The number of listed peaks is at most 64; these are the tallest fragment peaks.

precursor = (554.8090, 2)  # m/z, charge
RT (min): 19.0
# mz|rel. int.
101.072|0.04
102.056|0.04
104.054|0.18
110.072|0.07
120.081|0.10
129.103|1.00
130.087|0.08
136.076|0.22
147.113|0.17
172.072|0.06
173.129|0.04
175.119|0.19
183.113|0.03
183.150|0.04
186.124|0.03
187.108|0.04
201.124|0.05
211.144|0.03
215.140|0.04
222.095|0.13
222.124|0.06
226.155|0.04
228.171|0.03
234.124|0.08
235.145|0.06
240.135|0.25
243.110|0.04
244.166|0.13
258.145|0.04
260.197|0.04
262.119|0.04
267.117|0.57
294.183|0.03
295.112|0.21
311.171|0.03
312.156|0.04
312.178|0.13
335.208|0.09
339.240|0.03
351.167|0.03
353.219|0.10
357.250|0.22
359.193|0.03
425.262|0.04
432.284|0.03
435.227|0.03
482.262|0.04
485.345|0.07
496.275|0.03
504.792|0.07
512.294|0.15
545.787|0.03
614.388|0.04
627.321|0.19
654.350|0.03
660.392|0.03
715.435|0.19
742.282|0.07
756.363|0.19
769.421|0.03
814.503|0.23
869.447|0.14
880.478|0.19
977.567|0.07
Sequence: MYVTEKPLK - 0.99
PTMs: none
Formula: C51H85N11O14S
Calculated monoisotopic mass: 1107.5998 Da
Mass error: +3.3 ppm
Explained intensity: 50%
Backbone bonds with an ion: 8 of 8
Protein: Gelsolin-like protein 1 (LOC116300251, A0A6P8IEX9)
Order taken from the database: none
Peaks accounted for: 102.056 is imm E, 104.054 is imm M, 129.103 is y1-H2O, 130.087 is y1-NH3, 136.076 is imm Y, 147.113 is y1, 260.197 is y2, 267.117 is a2, 295.112 is b2, 339.240 is y3-H2O, 357.250 is y3, 359.193 is internal TEK, 485.345 is y4, 614.388 is y5, 715.435 is y6, 814.503 is y7, 977.567 is y8

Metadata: Source species: Actinia fragacea. Sample conditions: extract: SDT buffer protein extract, trypsin digest. Digest: trypsin. How were the spectra acquired? On Q Exactive HF, using HCD.